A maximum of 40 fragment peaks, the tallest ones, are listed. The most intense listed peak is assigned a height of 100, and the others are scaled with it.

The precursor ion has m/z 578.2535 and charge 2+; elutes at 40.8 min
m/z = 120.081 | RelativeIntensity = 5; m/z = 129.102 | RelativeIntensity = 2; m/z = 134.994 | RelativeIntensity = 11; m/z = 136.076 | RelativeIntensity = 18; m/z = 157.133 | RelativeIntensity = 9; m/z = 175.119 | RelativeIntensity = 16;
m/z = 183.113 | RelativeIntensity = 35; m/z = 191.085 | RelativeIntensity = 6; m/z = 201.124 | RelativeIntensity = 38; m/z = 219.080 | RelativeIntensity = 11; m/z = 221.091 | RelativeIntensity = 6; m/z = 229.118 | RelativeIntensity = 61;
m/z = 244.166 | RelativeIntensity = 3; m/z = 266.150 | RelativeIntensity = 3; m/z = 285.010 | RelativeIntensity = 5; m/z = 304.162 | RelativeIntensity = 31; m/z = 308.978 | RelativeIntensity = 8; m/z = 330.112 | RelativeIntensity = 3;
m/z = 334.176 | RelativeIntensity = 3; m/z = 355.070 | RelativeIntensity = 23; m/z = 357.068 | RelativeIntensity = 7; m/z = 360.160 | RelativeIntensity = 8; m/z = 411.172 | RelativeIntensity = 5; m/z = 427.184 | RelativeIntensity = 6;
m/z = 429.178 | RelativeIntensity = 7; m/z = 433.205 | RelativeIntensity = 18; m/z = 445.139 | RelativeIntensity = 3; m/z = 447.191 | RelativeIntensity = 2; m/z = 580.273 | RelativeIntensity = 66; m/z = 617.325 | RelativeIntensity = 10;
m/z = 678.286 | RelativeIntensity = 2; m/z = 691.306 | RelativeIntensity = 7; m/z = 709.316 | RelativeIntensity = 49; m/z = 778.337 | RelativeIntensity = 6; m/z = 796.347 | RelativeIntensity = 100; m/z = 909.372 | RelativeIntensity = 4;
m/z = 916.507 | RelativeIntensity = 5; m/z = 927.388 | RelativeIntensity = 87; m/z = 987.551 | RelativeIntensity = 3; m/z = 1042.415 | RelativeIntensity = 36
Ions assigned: 175.119 -> y1 | 304.162 -> y2 | 433.205 -> y3 | 580.273 -> y4 | 709.316 -> y5 | 796.347 -> y6 | 927.388 -> y7 | 1042.415 -> y8 | 229.118 -> b2 | 360.160 -> b3 | 447.191 -> b4 | 691.306 -> y5-H2O | 778.337 -> y6-H2O | 909.372 -> y7-H2O | 429.178 -> b4-H2O | 201.124 -> a2 | 191.085 -> internal-MS-CO | 219.080 -> internal-MS | 120.081 -> imm. F
Possible sequences: {"LDMSEFQ(deam)ER": "confident, 99%"}
Modified residues: deamidation on Q7
Molecular formula: C48H74N12O19S
Monoisotopic mass: 1154.4914 Da
Precursor mass error: +0.9 ppm
From protein: Mitochondrial disaggregase (CLPB, Q9H078)
Position in protein: 409-417
Neutral mass: 1154.492 Da
Order taken from the database: none

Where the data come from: Sample organism: Homo sapiens. Protease for the digest: trypsin. Fragmentation | HCD.